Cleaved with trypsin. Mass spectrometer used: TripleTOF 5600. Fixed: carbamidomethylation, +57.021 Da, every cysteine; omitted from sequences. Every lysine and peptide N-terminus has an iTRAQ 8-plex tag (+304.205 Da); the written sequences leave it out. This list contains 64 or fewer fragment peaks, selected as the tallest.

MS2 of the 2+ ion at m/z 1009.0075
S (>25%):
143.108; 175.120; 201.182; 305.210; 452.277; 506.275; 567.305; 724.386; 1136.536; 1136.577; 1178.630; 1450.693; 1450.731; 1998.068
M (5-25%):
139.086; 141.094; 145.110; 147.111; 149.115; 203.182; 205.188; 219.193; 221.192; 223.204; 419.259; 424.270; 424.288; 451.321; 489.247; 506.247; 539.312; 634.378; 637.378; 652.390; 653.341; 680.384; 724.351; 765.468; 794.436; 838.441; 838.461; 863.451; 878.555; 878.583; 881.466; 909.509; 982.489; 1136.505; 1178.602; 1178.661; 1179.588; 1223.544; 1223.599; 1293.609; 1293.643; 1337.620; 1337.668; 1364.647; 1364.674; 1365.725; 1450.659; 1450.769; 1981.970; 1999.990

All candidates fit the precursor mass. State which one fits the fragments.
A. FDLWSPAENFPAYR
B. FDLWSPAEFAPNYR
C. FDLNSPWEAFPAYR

Candidate C: FDLNSPWEAFPAYR. b and y ion matches: 9 for A, 6 for B and 15 for C.

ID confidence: high, 99%
Peak identities: y1 (175.120), tag ion (305.210), a1 (424.288), b1 (452.277), y4-NH3 (489.247), y4 (506.275), a2 (539.312), b2 (567.305), a3 (652.390), y5 (653.341), b3 (680.384), y6 (724.386), b4 (794.436), b5-H2O (863.451), b5 (881.466), y9 (1136.536), y10 (1223.599), b8 (1293.643), y11 (1337.620), b9 (1364.674), y12 (1450.693)